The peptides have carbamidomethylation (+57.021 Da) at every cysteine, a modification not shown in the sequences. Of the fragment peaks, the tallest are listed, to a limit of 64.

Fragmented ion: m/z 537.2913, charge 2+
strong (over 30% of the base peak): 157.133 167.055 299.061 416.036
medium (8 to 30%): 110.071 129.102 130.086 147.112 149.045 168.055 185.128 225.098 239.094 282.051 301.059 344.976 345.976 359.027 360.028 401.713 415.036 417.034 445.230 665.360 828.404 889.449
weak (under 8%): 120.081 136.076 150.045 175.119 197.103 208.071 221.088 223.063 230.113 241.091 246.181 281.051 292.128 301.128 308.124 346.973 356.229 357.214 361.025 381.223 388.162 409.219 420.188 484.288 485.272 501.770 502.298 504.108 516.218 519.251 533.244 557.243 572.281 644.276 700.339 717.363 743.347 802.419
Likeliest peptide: ALSHYQQVK
Assignment confidence: 0.99
Modified residues: none; Chemical formula: C48H76N14O14; Mass error: +1.4 ppm; Matched intensity: 41%; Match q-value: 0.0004; Precursor neutral mass: 1072.568 Da; Termini: one end was not made by the enzyme
Ions assigned:
157.13,a2+
665.36,y5+
147.11,y1+
129.10,y1-H2O+
401.71,y6++
110.07,imm H
445.23,y7++
130.09,y1-NH3+
185.13,b2+
889.45,y7+
828.40,b7+
802.42,y6+
136.08,imm Y
700.34,b6+
420.19,internal YQQ
246.18,y2+
388.16,internal SHY
502.30,y4+
572.28,b5+
409.22,b4+
485.27,y4-NH3+
484.29,y4-H2O+
357.21,y3-NH3+
516.22,internal SHYQ
381.22,a4+
557.24,internal HYQQ
501.77,y8++
356.23,y3-H2O+
519.25,internal YQQV

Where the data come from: The enzyme used for digestion was trypsin. The instrument was Q Exactive, and the fragmentation method was HCD.